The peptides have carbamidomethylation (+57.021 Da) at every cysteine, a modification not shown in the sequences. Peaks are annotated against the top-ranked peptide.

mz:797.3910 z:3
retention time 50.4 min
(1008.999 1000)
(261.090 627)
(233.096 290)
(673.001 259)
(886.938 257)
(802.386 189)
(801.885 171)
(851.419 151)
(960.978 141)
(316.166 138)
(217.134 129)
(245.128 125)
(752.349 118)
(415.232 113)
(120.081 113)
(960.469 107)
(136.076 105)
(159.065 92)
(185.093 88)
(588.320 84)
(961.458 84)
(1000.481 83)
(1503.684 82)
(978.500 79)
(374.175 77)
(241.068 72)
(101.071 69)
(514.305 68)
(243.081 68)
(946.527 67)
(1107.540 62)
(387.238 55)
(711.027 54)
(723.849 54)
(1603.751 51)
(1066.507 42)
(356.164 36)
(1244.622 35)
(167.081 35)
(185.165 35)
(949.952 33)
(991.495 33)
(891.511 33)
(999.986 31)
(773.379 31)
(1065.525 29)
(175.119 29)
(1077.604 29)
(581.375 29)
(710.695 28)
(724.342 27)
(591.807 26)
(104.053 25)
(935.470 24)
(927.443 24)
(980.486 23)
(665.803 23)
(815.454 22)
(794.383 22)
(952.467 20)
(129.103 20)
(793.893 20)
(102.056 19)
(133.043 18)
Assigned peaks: 815.454 y7 | 1244.622 y10 +HEY | 723.849 y12^2 +SD | 1503.684 y13 +G | 752.349 y13^2 | 801.885 y14^2 +V | 851.419 y15^2 +V | 886.938 y16^2 +A | 960.469 y17^2 +F | 1008.999 y18^2 +P | 673.001 y18^3 | 1065.525 y19^2 +I | 710.695 y19^3 | 261.090 b2 +EM | 374.175 b3 +I | 999.986 y18-H2O^2 | 1000.481 y18-NH3^2 | 243.081 b2-H2O | 356.164 b3-H2O | 102.056 a1 | 233.096 a2 | 217.134 int MI-CO | 245.128 int MI | 415.232 int PFAV | 104.053 immonium M | 120.081 immonium F | 136.076 immonium Y | 711.027 y19^3 13C | 802.386 y14^2 13C | 960.978 y17^2 13C
Proposed peptide: EMIPFAVVGSDHEYQVN(deam)GKRI - 80%; alternatively EMIPFAVVGSDHEYQ(deam)VNGKRI - 10%
Protein: Septin-9 (SEPTIN9, Q9UHD8) | Position in protein: 493-513

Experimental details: The biological material was derived from Homo sapiens. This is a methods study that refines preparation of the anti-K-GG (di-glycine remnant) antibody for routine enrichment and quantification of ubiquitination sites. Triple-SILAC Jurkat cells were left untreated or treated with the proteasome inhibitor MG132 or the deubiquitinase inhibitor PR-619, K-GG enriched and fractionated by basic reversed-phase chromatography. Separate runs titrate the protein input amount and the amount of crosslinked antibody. The experiment used HCD for fragmentation.